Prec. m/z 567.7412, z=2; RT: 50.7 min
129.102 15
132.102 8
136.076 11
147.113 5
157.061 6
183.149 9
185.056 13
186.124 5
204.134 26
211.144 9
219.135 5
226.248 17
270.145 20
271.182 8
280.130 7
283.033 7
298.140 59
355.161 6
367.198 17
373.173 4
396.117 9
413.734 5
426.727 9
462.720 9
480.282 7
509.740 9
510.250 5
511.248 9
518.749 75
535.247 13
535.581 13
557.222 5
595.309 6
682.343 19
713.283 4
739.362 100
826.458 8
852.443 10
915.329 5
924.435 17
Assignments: 129.102 = y1-18, 136.076 = Y immonium, 147.113 = y1, 185.056 = b2-98, 186.124 = y2-18, 204.134 = y2, 283.033 = b2, 298.140 = b3-98, 355.161 = b4-98, 367.198 = y3, 373.173 = int(DLGS), 396.117 = b3, 426.727 = y8^2+, 480.282 = y4, 518.749 = precursor-98^2+, 557.222 = b6-98, 595.309 = y5, 682.343 = y6, 739.362 = y7, 852.443 = y8
Best candidate: S[+79.9663]DLGSDLYGK
Match probability: 99%
Mods: phosphorylation on S1 | Formula: C45H72N11O21P | Calculated mass: 1133.4642 Da | Mass error: +3.2 ppm | Matched intensity: 68% | Measured neutral mass: 1133.468 Da

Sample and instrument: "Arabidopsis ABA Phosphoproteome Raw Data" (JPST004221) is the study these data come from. Sample organism: Arabidopsis thaliana. Sample details: strain: Col-0; genotype: wild type; material: shoot; treatment: abscisic acid (ABA); dose: 50 µM; time: 90 min; extract: phosphopeptide enrichment (HAMMOC). Protease used: trypsin. MS instrument: Q Exactive | fragmentation: HCD.